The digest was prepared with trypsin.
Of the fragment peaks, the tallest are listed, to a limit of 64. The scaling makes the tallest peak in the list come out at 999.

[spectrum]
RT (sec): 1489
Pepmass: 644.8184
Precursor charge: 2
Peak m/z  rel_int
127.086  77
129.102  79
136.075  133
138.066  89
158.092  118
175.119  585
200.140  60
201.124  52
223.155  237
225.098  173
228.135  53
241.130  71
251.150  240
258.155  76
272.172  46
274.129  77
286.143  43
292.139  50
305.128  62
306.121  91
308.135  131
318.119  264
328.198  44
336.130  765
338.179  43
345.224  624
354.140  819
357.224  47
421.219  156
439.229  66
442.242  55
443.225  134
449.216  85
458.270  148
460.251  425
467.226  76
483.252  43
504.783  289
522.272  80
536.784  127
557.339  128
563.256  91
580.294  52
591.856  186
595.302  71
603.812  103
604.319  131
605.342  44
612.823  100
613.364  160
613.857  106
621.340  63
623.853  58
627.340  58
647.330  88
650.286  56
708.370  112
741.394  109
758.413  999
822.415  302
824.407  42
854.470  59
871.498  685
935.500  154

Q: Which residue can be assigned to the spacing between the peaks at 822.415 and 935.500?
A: The separation is 113.085, consistent with leucine or isoleucine (L/I) at residue mass 113.084.

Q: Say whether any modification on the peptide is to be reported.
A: Yes, it bears oxidation on M10.

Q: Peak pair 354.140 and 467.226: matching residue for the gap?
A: The interval measures 113.086 and matches leucine or isoleucine (L/I), residue mass 113.084.

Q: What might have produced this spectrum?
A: {"ESHLNSVTVM[+15.9949]R": "99%"}

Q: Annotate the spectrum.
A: 758.41 (y7-CH4SO), 354.14 (b3), 336.13 (b3-H2O), 871.50 (y8-CH4SO), 175.12 (y1), 822.42 (y7), 504.78 (y9-CH4SO 2+), 421.22 (y3), 935.50 (y8), 458.27 (y4-CH4SO), 604.32 (y5-NH3), 557.34 (y5-CH4SO), 536.78 (y9 2+), 158.09 (y1-NH3), 708.37 (y6), 612.82 (precursor-CH4SO 2+), 563.26 (b5-H2O), 449.22 (b4-H2O), 522.27 (y4), 258.16 (y2-CH4SO), 467.23 (b4), 439.23 (a4), 621.34 (y5), 305.13 (y2-NH3), 650.29 (b6-H2O), 580.29 (y10 2+), 357.22 (y3-CH4SO)

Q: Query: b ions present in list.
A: b3 and b4.